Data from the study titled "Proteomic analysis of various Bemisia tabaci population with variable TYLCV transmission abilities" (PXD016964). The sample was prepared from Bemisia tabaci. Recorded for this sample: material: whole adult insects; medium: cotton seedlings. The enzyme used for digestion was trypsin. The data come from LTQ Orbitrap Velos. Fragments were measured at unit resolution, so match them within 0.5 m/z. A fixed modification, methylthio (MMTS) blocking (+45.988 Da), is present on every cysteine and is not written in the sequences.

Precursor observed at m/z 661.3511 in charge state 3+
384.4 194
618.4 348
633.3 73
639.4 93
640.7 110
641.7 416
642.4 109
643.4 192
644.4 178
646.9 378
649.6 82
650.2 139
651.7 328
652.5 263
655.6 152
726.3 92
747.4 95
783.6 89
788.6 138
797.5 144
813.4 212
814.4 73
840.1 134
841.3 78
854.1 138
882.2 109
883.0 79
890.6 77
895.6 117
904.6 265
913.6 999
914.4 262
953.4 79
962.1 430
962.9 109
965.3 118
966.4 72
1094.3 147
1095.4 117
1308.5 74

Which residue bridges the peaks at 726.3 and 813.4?
Taking the difference yields 87.1, in agreement with serine (S), residue mass 87.0.

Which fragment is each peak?
639.4 → y5
726.3 → y6 +S
813.4 → y7 +S
1308.5 → y12
783.6 → y14 2+ +TR
913.6 → y16 2+ +PY
797.5 → b14 2+
854.1 → b15 2+ +I
841.3 → b7-NH3
788.6 → b14-H2O 2+
895.6 → b16-H2O 2+
904.6 → b16 2+ or y16-H2O 2+
655.6 → precursor-H2O 3+
814.4 → y7 13C

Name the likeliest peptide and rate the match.
RPYTRPSPTISSYSITR - confident

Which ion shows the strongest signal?
The peak at m/z 913.6 comes from y16 2+, that is, the last 16 residues (PYTRPSPTISSYSITR), charge 2+.

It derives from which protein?
Uncharacterized protein (BEMITA_LOCUS3699, A0A9P0A5J3), residues 12 to 28.

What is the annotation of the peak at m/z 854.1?
m/z 854.1 corresponds to b15 2+, i.e. the first 15 residues (RPYTRPSPTISSYSI), charge 2+.

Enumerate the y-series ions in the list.
y5, y6, y7, y12, y14 and y16.